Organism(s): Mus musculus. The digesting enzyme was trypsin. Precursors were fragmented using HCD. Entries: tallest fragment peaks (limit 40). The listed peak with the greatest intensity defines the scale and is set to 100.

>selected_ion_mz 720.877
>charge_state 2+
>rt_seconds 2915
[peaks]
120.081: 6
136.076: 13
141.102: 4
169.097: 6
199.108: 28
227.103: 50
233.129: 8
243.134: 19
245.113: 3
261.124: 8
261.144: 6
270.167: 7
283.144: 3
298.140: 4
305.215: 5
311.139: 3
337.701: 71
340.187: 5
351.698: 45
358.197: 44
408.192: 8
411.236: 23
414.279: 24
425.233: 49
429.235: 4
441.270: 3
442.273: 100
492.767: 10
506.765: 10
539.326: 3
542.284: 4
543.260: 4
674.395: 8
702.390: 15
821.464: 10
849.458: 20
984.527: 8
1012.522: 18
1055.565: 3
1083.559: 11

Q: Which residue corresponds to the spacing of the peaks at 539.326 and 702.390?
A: The two peaks differ by 163.064; this matches tyrosine (Y), residue mass 163.063.

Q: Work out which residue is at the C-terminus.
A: L/I (leucine or isoleucine).

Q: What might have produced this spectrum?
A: (tmtpro)-HPYFYAPEL [99%]

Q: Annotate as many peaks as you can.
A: 120.081 -> immonium F, 136.076 -> immonium Y, 141.102 -> int(AP-CO), 169.097 -> int(AP), 199.108 -> int(PE-CO), 227.103 -> int(PE), 233.129 -> int(PY-CO), 243.134 -> y2-H2O, 261.124 -> int(PY), 261.144 -> y2, 283.144 -> int(YF-CO), 298.140 -> int(APE), 305.215 -> intact tag, 311.139 -> int(YF), 340.187 -> y3-H2O, 358.197 -> y3, 408.192 -> int(PYF), 414.279 -> a1, 425.233 -> b4++, 429.235 -> y4, 442.273 -> b1, 506.765 -> b5++, 539.326 -> b2, 542.284 -> b6++, 674.395 -> a3, 702.390 -> b3, 821.464 -> a4, 849.458 -> b4, 984.527 -> a5, 1012.522 -> b5, 1055.565 -> a6, 1083.559 -> b6